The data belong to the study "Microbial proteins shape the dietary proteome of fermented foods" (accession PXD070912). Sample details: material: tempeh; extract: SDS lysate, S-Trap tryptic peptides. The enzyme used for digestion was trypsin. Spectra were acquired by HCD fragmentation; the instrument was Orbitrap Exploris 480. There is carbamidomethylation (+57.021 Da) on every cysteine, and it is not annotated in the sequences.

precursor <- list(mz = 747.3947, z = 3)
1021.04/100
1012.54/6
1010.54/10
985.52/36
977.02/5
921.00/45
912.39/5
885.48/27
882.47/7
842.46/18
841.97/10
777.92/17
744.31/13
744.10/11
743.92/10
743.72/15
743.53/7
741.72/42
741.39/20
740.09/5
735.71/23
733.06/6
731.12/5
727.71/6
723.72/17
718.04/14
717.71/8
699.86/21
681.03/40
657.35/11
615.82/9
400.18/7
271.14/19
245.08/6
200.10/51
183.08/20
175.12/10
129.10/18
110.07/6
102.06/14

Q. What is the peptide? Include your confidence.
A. AQAEASKRPPGHGATEVLHQR (firm)

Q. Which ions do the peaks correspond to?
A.
* 175.12 = y1 +R
* 882.47 = y7
* 1010.54 = y9 +GA
* 699.86 = y13++
* 777.92 = y14++ +R
* 841.97 = y15++ +K
* 885.48 = y16++ +S
* 921.00 = y17++ +A
* 985.52 = y18++ +E
* 657.35 = y18+++
* 1021.04 = y19++ +A
* 681.03 = y19+++
* 723.72 = y20+++ +Q
* 200.10 = b2 +AQ
* 271.14 = b3 +A
* 400.18 = b4 +E
* 615.82 = b12++
* 183.08 = b2-NH3
* 741.39 = parent-H2O+++
* 741.72 = parent-NH3+++
* 102.06 = immonium E
* 110.07 = immonium H